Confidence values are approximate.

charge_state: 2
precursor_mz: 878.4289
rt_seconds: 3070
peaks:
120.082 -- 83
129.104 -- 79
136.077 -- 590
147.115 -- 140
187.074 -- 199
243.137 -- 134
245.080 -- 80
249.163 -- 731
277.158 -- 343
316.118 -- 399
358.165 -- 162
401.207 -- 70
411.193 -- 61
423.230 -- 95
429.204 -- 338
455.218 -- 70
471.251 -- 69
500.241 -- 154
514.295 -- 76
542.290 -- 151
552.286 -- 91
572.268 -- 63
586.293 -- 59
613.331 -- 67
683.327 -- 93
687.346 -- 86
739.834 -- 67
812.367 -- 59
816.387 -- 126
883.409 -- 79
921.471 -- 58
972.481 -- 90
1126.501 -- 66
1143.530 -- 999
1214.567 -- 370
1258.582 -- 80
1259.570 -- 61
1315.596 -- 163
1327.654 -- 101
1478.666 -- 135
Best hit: ADELLAPYAEMNYQK [very high]
Chemical formula: C78H118N18O26S
Share of listed intensity explained: 65%
Cleavages seen: 10 of 14
Stretches of unproven order: A1-D2, P7-Y8, N12-Q14
Explained peaks:
- 1143.530: y9
- 136.077: immonium Y
- 316.118: b3
- 1214.567: y10
- 429.204: b4
- 187.074: b2
- 358.165: int(DEL)
- 542.290: b5
- 147.115: y1
- 243.137: int(EL)
- 1327.654: y11
- 683.327: y5
- 552.286: y4
- 245.080: int(DE)
- 129.104: y1-18
- 883.409: y7
- 514.295: a5
- 401.207: a4
- 471.251: int(DELL)
- 613.331: b6
- 1126.501: y9-17
- 572.268: y9(2+)
- 411.193: b4-18
- 812.367: y6

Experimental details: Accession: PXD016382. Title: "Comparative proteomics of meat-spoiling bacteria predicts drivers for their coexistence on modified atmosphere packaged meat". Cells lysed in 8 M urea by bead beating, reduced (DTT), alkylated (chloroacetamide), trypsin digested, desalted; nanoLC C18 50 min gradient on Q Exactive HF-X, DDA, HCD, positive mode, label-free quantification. The sample: material: bacterial cells; medium: meat simulation medium; time: exponential growth phase. Protease used: trypsin. Peptides were fragmented with HCD and the spectra were recorded on Q Exactive HF-X.